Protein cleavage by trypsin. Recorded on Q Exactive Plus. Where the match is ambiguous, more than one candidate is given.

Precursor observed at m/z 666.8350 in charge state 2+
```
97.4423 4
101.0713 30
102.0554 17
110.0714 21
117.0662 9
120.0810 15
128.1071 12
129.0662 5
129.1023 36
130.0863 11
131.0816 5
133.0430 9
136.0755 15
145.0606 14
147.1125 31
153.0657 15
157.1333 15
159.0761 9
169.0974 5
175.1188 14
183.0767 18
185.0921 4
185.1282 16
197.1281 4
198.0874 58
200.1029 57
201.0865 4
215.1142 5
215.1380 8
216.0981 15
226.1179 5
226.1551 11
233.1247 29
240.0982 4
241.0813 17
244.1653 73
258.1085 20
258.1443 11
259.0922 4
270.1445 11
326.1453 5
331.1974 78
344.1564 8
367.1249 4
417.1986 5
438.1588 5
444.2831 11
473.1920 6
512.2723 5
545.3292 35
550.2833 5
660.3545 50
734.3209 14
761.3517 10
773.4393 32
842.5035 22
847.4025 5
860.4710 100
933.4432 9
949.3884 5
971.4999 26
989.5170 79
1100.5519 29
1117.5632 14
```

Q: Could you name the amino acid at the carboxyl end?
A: K, lysine.

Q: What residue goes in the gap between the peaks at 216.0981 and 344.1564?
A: Observed 128.0583, residue mass 128.0586, matched to glutamine (Q).

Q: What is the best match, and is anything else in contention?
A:
1. GSAQESLDTISPK: 99%

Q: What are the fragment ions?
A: 101.0713 -> Q immonium | 102.0554 -> E immonium | 117.0662 -> a(2)+ | 129.1023 -> y(1)-H2O+ | 130.0863 -> y(1)-NH3+ | 131.0816 -> internal SA-CO | 145.0606 -> b(2)+ | 147.1125 -> y(1)+ | 159.0761 -> internal SA | 185.0921 -> internal SP | 197.1281 -> internal TI-H2O | 198.0874 -> b(3)-H2O+ | 200.1029 -> internal AQ | 215.1380 -> internal TI | 216.0981 -> b(3)+ | 226.1551 -> y(2)-H2O+ | 240.0982 -> internal QE-H2O | 244.1653 -> y(2)+ | 258.1085 -> internal QE | 326.1453 -> b(4)-H2O+ | 331.1974 -> y(3)+ | 344.1564 -> b(4)+ | 417.1986 -> internal SLDT | 444.2831 -> y(4)+ | 545.3292 -> y(5)+ | 550.2833 -> y(10)-H2O++ | 660.3545 -> y(6)+ | 773.4393 -> y(7)+ | 860.4710 -> y(8)+ | 971.4999 -> y(9)-H2O+ | 989.5170 -> y(9)+ | 1100.5519 -> y(10)-NH3+ | 1117.5632 -> y(10)+